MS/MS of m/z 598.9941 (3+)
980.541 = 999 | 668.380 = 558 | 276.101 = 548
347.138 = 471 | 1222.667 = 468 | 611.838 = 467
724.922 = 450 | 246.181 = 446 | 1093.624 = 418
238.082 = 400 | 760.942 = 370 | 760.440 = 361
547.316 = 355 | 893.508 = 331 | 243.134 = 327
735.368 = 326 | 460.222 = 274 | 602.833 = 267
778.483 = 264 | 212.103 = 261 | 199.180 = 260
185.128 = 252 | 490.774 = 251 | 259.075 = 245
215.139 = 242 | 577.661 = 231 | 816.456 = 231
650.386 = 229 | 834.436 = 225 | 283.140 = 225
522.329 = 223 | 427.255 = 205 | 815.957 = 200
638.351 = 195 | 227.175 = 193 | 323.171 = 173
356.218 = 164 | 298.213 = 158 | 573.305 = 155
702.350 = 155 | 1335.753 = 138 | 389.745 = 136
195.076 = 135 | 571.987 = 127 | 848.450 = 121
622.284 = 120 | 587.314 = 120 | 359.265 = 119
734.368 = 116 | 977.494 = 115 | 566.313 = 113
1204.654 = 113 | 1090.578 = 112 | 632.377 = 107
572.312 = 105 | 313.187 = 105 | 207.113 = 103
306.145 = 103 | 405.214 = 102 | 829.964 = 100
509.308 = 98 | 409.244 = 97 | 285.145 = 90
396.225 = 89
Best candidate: M(ox)QALIEISDKQYLVK [0.99]
Modifications: oxidation on M1 | Elemental formula: C80H135N19O25S | Error: +0.4 ppm | Matched intensity: 81% | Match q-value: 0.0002 | Species: Chlorobaculum tepidum | Order not fixed by the main ion series: M1-Q2, V14-K15
Ion assignments:
ion	m/z
internal-AL	185.128
internal-LI-CO	199.180
b2-CH4SO	212.103
internal-IE-CO	215.139
internal-LI	227.175
internal-IE	243.134
y2	246.181
b2-NH3	259.075
b2	276.101
b3-CH4SO	283.140
internal-ALI	298.213
internal-QAL	313.187
b3	347.138
internal-LIE	356.218
y3	359.265
y6^2	389.745
b4-CH4SO	396.225
internal-QYL	405.214
internal-ALIE	427.255
b4	460.222
y8^2	490.774
b5-CH4SO	509.308
y4	522.329
y9^2	547.316
b5	573.305
p-CH4SO^3	577.661
y10-H2O^2	602.833
y10^2	611.838
b6-CH4SO	638.351
y5	650.386
y11^2	668.380
b6	702.350
y12^2	724.922
y13^2	760.440
y13^2+i	760.942
y6	778.483
y14-NH3^2	815.957
y14-NH3^2+i	816.456
y7	893.508
y8	980.541
y9	1093.624
y10-H2O	1204.654
y10	1222.667
y11	1335.753

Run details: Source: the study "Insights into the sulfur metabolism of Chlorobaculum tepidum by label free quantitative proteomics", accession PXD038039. organism=Chlorobaculum tepidum TLS. Sample details: material: extracellular sulfur globules; time: 40 hours post incubation. Peptides were produced with trypsin as the protease. Fragmentation was carried out by HCD.